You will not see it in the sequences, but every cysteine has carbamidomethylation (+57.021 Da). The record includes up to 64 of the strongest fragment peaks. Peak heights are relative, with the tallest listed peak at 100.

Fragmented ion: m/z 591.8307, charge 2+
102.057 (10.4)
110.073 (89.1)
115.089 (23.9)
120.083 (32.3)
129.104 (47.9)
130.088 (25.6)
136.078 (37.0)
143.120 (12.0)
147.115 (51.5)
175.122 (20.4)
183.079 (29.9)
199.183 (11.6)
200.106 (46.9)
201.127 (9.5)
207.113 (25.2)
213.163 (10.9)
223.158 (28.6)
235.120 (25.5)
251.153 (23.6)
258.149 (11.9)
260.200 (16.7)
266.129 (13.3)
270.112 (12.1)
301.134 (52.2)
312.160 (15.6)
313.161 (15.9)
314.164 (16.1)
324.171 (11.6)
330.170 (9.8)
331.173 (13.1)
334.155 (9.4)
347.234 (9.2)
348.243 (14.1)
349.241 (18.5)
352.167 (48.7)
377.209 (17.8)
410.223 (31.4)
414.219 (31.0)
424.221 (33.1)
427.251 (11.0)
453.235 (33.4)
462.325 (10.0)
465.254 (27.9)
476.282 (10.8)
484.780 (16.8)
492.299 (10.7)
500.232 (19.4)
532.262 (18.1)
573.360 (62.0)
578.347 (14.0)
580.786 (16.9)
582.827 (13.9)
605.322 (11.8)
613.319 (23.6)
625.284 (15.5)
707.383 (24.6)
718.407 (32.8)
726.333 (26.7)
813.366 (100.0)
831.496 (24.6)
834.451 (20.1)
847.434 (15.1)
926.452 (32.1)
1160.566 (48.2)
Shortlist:
1. VS(+27.99)HLIEVTEK 0.60
2. (+27.99)-VSHLIEVTEK 0.25
Protein match: Large ribosomal subunit protein uL30 (rpmD, A0A1D2L5G8)
Species: Brochothrix thermosphacta
Observed mass: 1181.647 Da
Assignments (top candidate):
ion	m/z
y(1)	147.115
y(3)	377.209
y(4)	476.282
y(5)	605.322
y(6)	718.407
y(7)	831.496
y(8)^2+	484.780
b(3)	352.167
b(4)	465.254
b(6)	707.383
y(1)-H2O	129.104
y(1)-NH3	130.088
y(2)-H2O	258.149
b(3)-H2O	334.155
a(3)	324.171
prec-H2O^2+	582.827
int(EVT-H2O)	312.160
int(EVT)	330.170
immonium E	102.057
immonium H	110.073

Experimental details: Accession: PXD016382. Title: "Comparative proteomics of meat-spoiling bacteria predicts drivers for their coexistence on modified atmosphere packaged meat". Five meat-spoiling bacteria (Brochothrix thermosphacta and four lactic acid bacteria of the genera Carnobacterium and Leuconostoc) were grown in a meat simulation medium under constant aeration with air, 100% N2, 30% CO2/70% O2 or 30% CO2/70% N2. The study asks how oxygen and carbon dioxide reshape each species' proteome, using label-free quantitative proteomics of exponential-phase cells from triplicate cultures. Sample details: material: bacterial cells; medium: meat simulation medium; time: exponential growth phase. The proteins were cleaved with trypsin. Note that the data were acquired on Q Exactive HF-X with HCD fragmentation.